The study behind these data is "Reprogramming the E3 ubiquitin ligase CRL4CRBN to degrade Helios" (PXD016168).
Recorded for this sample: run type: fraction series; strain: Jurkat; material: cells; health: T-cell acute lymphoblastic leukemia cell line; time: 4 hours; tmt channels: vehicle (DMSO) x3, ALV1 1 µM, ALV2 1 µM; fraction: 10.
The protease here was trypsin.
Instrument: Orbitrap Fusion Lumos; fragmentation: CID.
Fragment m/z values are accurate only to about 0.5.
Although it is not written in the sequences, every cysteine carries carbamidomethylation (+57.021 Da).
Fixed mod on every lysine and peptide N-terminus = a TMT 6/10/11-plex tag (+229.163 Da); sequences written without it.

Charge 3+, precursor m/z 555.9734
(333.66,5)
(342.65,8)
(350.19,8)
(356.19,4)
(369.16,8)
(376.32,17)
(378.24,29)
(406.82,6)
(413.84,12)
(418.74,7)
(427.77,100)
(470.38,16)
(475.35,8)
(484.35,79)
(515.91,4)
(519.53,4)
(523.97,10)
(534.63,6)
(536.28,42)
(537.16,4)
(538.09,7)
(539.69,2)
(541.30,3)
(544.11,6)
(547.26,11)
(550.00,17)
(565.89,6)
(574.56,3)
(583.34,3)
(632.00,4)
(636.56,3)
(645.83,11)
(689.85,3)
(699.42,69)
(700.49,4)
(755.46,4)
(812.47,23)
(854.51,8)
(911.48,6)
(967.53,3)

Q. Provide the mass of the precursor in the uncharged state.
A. 1664.898 Da, which is the difference m/z − 1.00728 multiplied by 3.

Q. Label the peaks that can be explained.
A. y1 +K 376.32; y2 +C 536.28; y3 +Y 699.42; y3++ 350.19; y4 +I 812.47; y4++ 406.82; y5 +V 911.48; b3 +ESH 583.34; b4++ +T 342.65; b5 +A 755.46; b5++ 378.24; b6 +V 854.51; b6++ 427.77; b7 +I 967.53; b7++ 484.35; b8++ +Y 565.89; prec-H2O+++ 550.00; y2 isotope 537.16; y3 isotope 700.49

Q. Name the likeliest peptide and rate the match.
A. ESHTAVIYCK
Probability correct: 99%

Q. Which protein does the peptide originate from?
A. Host cell factor 2 (HCFC2, Q9Y5Z7), residues 191 to 200.